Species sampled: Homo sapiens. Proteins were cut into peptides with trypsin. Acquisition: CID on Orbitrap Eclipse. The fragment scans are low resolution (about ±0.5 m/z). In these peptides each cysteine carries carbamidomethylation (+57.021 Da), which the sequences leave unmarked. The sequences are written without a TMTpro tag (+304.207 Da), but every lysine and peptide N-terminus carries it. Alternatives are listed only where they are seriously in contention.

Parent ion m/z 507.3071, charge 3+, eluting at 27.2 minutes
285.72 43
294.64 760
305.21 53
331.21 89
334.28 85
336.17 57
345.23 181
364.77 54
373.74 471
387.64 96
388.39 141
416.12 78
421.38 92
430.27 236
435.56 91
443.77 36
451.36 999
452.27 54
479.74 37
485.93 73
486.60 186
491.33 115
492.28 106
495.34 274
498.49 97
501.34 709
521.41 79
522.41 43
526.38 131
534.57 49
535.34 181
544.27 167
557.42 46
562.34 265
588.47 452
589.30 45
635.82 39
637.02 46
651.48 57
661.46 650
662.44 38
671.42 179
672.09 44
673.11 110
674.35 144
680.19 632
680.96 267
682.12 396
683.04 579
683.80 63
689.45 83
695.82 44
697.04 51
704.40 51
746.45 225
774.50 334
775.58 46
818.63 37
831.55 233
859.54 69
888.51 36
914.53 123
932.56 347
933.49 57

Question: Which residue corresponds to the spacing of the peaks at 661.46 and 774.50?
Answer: Gap of 113.04 observed, consistent with residue mass 113.08 for leucine or isoleucine (L/I).

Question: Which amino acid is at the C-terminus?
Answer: It is lysine (K).

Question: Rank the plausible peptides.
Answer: GEAVLGTHK
Reliability: secure, 99%
Lower-ranked matches: none found

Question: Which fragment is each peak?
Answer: y2(2+) 294.64, b4(2+) 331.21, a1 334.28, y3(2+) 345.23, y4(2+) 373.74, y5-H2O(2+) 421.38, y5(2+) 430.27, y1 451.36, y1+i 452.27, y6(2+) 479.74, b2 491.33, precursor-H2O(3+) 501.34, b8-H2O(2+) 526.38, b8(2+) 535.34, b3-H2O 544.27, b3 562.34, y2 588.47, y2+i 589.30, b4 661.46, b4+i 662.44, y3-H2O 671.42, y3 689.45, y4 746.45, b5 774.50, b5+i 775.58, b6 831.55, y5 859.54, b7-H2O 914.53, b7 932.56, b7+i 933.49

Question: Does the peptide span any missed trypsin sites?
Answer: The peptide contains none.